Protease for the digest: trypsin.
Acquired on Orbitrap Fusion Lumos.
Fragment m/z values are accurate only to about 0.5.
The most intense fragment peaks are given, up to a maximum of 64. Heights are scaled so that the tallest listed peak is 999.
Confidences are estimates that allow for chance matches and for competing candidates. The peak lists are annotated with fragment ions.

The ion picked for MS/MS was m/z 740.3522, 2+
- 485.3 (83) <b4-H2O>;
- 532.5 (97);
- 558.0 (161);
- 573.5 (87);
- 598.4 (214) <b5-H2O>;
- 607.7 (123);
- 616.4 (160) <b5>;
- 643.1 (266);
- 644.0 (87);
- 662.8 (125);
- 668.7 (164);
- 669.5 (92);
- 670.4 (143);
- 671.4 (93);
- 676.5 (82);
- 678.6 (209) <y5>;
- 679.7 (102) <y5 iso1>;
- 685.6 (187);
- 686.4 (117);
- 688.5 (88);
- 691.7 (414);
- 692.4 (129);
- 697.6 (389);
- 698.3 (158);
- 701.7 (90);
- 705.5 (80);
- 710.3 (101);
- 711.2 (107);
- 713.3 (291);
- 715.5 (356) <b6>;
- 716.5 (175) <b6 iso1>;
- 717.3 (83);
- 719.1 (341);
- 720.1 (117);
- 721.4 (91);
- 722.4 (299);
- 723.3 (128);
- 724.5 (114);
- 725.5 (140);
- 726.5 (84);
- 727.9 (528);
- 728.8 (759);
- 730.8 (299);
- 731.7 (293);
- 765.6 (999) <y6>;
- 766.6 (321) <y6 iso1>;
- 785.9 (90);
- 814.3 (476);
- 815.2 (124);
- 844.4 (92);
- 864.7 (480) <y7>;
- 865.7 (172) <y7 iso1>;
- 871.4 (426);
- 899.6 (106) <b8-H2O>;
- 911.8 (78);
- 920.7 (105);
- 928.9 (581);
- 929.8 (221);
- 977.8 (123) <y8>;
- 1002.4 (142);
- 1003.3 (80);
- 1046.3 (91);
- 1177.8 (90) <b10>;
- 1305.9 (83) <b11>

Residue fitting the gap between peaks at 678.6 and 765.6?
Observed difference: 87.0. Matching residue: serine (S). Residue mass: 87.0.

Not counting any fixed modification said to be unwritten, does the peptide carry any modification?
No.

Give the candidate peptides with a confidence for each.
EDEELVSDFIQR
Probability correct: 99%

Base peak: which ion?
m/z 765.6 is labelled y6, which refers to the last 6 residues (SDFIQR), charge 1+.

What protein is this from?
C2 domain-containing protein (SELMODRAFT_227734, D8R8T6), residues 219 to 230; it is shared, with other genes numbering 1.

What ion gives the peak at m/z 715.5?
At m/z 715.5: b6, corresponding to the first 6 residues (EDEELV), charge 1+.